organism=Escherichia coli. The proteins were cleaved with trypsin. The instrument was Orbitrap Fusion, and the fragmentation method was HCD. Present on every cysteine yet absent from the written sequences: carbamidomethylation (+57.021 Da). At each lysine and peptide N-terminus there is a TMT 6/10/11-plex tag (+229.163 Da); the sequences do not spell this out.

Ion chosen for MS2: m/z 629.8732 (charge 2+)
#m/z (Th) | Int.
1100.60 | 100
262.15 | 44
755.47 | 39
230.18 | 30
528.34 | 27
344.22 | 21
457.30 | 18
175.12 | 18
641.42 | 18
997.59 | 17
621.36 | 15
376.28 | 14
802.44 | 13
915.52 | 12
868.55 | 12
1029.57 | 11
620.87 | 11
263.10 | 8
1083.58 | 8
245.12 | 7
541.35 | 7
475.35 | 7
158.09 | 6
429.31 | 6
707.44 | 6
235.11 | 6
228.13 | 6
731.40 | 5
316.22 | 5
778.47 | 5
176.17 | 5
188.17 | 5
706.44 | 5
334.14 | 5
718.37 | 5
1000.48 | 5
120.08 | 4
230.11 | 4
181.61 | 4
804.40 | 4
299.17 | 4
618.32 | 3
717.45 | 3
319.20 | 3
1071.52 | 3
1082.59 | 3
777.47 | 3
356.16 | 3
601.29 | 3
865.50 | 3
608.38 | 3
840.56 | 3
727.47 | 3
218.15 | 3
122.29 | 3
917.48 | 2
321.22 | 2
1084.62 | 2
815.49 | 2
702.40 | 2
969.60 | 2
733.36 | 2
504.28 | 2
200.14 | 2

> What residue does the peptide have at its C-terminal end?
R (arginine).

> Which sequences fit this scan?
* NLALNIESR | 99%

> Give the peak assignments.
175.12: y1 | 262.15: y2 | 504.28: y4 | 618.32: y5 | 731.40: y6 | 802.44: y7 | 915.52: y8 | 344.22: b1 | 457.30: b2 | 528.34: b3 | 641.42: b4 | 755.47: b5 | 868.55: b6 | 997.59: b7 | 1084.62: b8 | 158.09: y1-NH3 | 245.12: y2-NH3 | 601.29: y5-NH3 | 316.22: a1 | 429.31: a2 | 727.47: a5 | 840.56: a6 | 969.60: a7 | 620.87: precursor-H2O++ | 621.36: precursor-NH3++ | 200.14: internal-LN-CO | 228.13: internal-LN | 299.17: internal-ALN